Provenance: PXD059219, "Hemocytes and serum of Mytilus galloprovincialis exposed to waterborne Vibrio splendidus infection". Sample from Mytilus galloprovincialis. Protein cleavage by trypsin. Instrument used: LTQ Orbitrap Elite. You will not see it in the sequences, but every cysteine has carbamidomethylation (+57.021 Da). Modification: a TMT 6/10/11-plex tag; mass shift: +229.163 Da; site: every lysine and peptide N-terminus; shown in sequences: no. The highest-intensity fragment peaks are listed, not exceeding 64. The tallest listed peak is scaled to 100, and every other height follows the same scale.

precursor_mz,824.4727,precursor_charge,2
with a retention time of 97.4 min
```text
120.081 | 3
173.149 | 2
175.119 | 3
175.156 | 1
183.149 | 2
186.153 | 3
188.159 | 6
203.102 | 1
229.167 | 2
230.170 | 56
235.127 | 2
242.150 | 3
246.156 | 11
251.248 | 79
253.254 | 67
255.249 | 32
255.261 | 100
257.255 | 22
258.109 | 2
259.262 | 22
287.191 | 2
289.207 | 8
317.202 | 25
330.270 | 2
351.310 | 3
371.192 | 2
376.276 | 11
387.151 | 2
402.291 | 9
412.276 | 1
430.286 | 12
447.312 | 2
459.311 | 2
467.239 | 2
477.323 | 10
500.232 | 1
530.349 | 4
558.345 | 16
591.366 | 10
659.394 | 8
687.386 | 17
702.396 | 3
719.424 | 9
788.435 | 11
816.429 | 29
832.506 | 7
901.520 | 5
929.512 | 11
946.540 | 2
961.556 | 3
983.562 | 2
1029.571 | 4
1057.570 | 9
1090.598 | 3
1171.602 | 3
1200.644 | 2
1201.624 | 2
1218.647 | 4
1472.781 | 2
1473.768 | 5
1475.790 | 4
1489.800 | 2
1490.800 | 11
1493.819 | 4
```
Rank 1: SLQEELQNTK, 0.99
Molecular formula: C65[13C]8H124N16[15N]2O24 | Mass error: +3.9 ppm | Share of listed intensity explained: 42%
Peak labels: y1 (376.276), y2 (477.323), y3 (591.366), y4 (719.424), y5 (832.506), y6 (961.556), y7 (1090.598), y8 (1218.647), b1 (317.202), b2 (430.286), b3 (558.345), b4 (687.386), b5 (816.429), b6 (929.512), b7 (1057.570), y2-H2O (459.311), y4-NH3 (702.396), y8-H2O (1200.644), y8-NH3 (1201.624), b2-H2O (412.276), a1 (289.207), a2 (402.291), a3 (530.349), a4 (659.394), a5 (788.435), a6 (901.520), a7 (1029.571), int(LQE) (371.192), int(QEE) (387.151), int(LQEE) (500.232), intact tag (230.170)